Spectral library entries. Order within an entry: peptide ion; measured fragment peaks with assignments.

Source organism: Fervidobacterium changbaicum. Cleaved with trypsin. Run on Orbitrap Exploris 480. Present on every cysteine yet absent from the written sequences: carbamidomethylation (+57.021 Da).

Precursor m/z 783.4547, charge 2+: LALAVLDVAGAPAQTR
120.081	125	?
129.102	165	?
133.042	58	?
136.076	113	?
143.117	61	internal AV-CO
157.134	109	a2
171.113	68	internal AV
175.118	129	y1
179.048	57	?
183.149	60	?
185.128	413	b2
186.134	45	?
187.108	43	?
201.124	47	?
211.142	54	?
226.533	459	?
226.565	999	?
229.154	274	?
253.191	71	?
256.165	225	internal ALA
272.172	45	?
276.102	53	?
284.198	221	internal LAV
296.163	46	?
297.154	46	internal PAQ
298.212	379	b3
324.226	45	?
327.239	94	?
328.185	71	internal VLD
341.255	90	a4
352.259	44	?
355.233	334	internal ALAV
369.248	455	b4
380.737	38	?
397.277	103	internal LAVL
399.224	124	internal AVLD
400.130	49	?
423.297	95	?
440.320	155	a5
468.318	242	b5
512.302	80	?
515.152	51	?
531.271	65	?
555.291	120	y5-NH3
572.316	543	y5
581.409	53	b6
583.346	138	?
643.357	185	y6
682.429	53	?
696.428	78	b7
700.371	858	y7
707.615	46	?
727.633	48	?
771.411	936	y8
870.476	535	y9
985.505	899	y10
1098.589	956	y11
1197.666	380	y12
1268.702	155	y13
Certainty: 99%

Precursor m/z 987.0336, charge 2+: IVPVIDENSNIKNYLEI
129.102	97	?
136.075	128	immonium Y
169.133	614	?
185.165	450	a2
197.128	999	?
213.160	274	b2
215.138	76	?
226.529	51	?
226.560	338	?
243.134	473	y2-H2O
249.160	47	?
250.118	73	?
261.144	61	y2
278.114	93	?
310.212	298	b3
391.197	110	internal NYL
406.200	48	internal YLE
409.281	49	b4
423.299	41	?
425.239	260	internal PVID
519.292	105	y4-H2O
554.286	82	internal PVIDE
612.816	90	?
613.307	76	?
648.335	105	?
668.324	53	internal PVIDEN
673.277	93	?
680.346	102	?
694.347	134	?
736.888	51	?
737.379	46	?
755.350	47	?
761.423	42	y6-H2O
779.428	219	y6
786.373	44	?
815.409	64	?
852.378	68	?
869.403	132	?
880.961	46	y15^2+
881.459	59	y15^2+ M+1
892.519	46	y7
964.462	45	?
965.464	65	?
966.455	52	?
982.485	278	?
999.514	45	?
1028.505	45	?
1093.573	52	y9
1110.573	63	?
1191.555	108	?
1207.609	116	y10
1224.622	67	?
1320.645	51	?
1336.666	56	y11
1387.683	96	?
1433.669	41	y12-H2O
1434.692	48	y12-NH3
1451.720	137	y12
1452.697	81	?
1500.779	75	?
1547.758	47	y13-NH3
1564.785	126	y13
1565.820	100	?
1760.916	93	y15
Certainty: 99%

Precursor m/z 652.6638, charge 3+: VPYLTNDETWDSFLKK
120.081	494	immonium F
129.102	697	y1-H2O
130.065	210	?
130.086	126	y1-NH3
136.075	508	immonium Y
147.113	308	y1
159.091	999	immonium W
169.133	356	a2
172.072	233	?
183.149	106	?
187.087	89	?
197.128	336	b2
211.144	95	?
215.139	111	internal LT
216.097	86	internal TN
226.533	142	?
226.565	306	?
233.128	448	internal PY-CO
242.186	172	internal LK
249.159	273	internal YL-CO
260.139	94	internal TW-CO
261.122	466	internal PY
275.207	292	y2
277.154	98	internal YL
285.155	145	?
288.136	89	internal TW
331.126	88	internal TND
332.124	112	internal DSF-H2O
350.135	120	internal DSF
360.191	127	b3
374.208	190	internal PYL
388.291	122	y3
442.263	249	?
462.252	86	y7^2+
473.273	116	b4
475.256	93	internal PYLT
523.263	92	?
535.359	107	y4
589.294	97	internal PYLTN
610.294	197	?
619.638	155	y15^3+
622.391	341	y5
691.837	83	y11^2+
704.321	237	internal PYLTND
737.417	624	y6
742.356	227	y12^2+
780.397	87	?
781.408	104	?
798.896	236	y13^2+
803.389	272	b7
880.412	161	?
880.933	153	?
916.400	87	?
923.494	576	y7
928.955	81	y15^2+
932.438	88	b8
934.426	85	?
1019.577	133	?
1021.569	118	?
1024.545	394	y8
1153.593	95	y9
1268.609	106	y10
1382.652	109	y11
1483.710	179	y12
Certainty: 99%